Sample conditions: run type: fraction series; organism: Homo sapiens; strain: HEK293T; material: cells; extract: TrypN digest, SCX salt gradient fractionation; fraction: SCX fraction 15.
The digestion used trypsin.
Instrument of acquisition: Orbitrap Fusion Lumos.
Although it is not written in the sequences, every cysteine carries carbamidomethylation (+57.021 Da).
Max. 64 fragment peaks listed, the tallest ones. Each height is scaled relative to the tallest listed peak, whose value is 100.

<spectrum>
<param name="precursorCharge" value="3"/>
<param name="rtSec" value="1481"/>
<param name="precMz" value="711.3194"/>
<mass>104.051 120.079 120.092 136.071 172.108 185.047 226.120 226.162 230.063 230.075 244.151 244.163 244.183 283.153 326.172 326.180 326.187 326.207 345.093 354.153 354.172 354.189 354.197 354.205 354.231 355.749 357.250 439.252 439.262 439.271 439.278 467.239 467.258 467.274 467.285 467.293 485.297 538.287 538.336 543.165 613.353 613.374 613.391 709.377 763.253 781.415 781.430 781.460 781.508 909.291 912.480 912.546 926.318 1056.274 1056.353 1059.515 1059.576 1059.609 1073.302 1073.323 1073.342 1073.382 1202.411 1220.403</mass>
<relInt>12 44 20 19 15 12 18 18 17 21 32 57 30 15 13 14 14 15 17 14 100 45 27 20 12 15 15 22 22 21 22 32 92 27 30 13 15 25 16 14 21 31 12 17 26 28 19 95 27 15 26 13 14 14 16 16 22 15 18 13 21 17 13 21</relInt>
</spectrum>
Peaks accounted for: immonium M (104.051) | immonium F (120.079) | int(APG) (226.120) | b2 (230.075) | y2 (244.163) | b3 (345.093) | int(PGAGA) (354.172) | y3 (357.250) | int(PGAGAI) (467.258) | y5 (485.297) | b5-18 (543.165) | y7 (613.374) | b7 (763.253) | y9 (781.460) | b8-17 (909.291) | y10 (912.480) | b8 (926.318) | b9-17 (1056.274) | y11 (1059.576) | b9 (1073.342) | b10-18 (1202.411) | b10 (1220.403)
Plausible peptides:
* DNDSESDYM[Oxidation]FMAPGAGAIPK | 95%
Chemical formula: C90H134N22O34S2 | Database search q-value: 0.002 | Observed mass: 2130.936 Da | Order not fixed by the main ion series: D1-N2, S4-D7, A12-P13, G14-A15, G16-A17, P19-K20